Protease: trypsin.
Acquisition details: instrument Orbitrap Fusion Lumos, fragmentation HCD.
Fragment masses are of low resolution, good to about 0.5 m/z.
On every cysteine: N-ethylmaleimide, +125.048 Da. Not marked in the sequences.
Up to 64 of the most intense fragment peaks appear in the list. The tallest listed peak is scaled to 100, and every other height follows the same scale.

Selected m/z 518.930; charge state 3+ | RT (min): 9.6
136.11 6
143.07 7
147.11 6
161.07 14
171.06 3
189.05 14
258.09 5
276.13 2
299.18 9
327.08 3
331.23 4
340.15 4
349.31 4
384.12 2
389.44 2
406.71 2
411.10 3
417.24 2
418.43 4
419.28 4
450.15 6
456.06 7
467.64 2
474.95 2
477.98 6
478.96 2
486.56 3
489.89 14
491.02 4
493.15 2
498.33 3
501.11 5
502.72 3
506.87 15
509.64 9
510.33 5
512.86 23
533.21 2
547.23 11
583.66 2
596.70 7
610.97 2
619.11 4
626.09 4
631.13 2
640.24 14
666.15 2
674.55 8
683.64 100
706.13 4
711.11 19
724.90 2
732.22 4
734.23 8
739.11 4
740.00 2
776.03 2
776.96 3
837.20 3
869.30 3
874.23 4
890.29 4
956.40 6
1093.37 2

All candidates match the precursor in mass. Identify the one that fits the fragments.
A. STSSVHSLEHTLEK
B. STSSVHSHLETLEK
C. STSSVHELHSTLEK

B: STSSVHSHLETLEK.

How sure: high
Annotated peaks: y1 (147.11), y6 (732.22), y7 (869.30), y8 (956.40), y9 (1093.37), y9^2+ (547.23), y10^2+ (596.70), y12^2+ (683.64), y13^2+ (734.23), b2 (189.05), b2-H2O (171.06), a2 (161.07), y13^3+ or y4 (489.89), y11^2+ or b12^2+ (640.24), precursor-H2O^3+ (512.86)